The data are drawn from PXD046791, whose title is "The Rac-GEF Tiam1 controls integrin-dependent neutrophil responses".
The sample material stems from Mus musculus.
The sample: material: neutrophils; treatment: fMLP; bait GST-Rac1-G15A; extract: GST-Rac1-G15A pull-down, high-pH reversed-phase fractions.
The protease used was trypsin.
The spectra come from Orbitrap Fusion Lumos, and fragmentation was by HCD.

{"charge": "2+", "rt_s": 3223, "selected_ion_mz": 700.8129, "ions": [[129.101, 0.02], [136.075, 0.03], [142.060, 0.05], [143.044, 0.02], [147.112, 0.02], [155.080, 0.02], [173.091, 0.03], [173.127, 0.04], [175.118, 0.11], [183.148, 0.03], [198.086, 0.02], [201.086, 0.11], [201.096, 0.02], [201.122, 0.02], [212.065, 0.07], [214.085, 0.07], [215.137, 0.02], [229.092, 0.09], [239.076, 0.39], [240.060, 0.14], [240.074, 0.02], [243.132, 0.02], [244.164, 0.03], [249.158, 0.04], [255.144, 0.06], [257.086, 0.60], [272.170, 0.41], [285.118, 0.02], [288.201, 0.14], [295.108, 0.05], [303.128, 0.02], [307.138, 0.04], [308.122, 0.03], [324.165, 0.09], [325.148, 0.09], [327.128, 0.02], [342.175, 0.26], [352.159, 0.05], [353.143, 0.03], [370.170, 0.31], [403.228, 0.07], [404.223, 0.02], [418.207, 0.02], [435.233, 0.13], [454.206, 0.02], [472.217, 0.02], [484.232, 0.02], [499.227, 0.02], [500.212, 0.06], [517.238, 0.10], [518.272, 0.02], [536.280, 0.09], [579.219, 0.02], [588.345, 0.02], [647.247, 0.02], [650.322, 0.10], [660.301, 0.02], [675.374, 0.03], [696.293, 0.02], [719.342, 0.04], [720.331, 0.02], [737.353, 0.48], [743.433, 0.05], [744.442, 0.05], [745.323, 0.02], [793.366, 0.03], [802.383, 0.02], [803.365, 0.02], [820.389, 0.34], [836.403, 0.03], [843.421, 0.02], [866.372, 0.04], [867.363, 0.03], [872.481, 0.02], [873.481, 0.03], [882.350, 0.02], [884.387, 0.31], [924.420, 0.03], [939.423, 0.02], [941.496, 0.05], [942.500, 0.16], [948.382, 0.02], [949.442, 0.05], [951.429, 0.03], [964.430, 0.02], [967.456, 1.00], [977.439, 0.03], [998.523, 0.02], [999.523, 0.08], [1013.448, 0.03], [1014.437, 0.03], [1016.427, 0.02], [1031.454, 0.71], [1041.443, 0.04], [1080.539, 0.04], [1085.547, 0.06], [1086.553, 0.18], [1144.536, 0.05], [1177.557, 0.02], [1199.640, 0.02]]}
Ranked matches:
- (+27.99)-NNIFM(+15.99)SNTYPR	low
Assigned peaks: 967.456 (y8-CH4SO); 1031.454 (y8); 257.086 (b2); 737.353 (y6); 272.170 (y2); 239.076 (b2-H2O); 820.389 (y7-CH4SO); 884.387 (y7); 370.170 (b3); 342.175 (a3); 240.060 (b2-NH3); 435.233 (y3); 175.118 (y1); 650.322 (y5); 517.238 (b4); 229.092 (a2); 536.280 (y4); 500.212 (b4-NH3); 255.144 (y2-NH3); 1144.536 (y9); 295.108 (internal FM(+15.99)); 352.159 (b3-H2O); 719.342 (y6-H2O); 1080.539 (y9-CH4SO); 866.372 (y7-H2O); 1013.448 (y8-H2O); 1014.437 (y8-NH3); 353.143 (b3-NH3); 867.363 (y7-NH3); 136.075 (Imm-Y); 518.272 (y4-H2O); 948.382 (b8-H2O); 720.331 (y6-NH3); 285.118 (internal SNT-H2O); 418.207 (y3-NH3); 143.044 (b1); 647.247 (b5-NH3); 499.227 (b4-H2O); 303.128 (internal SNT)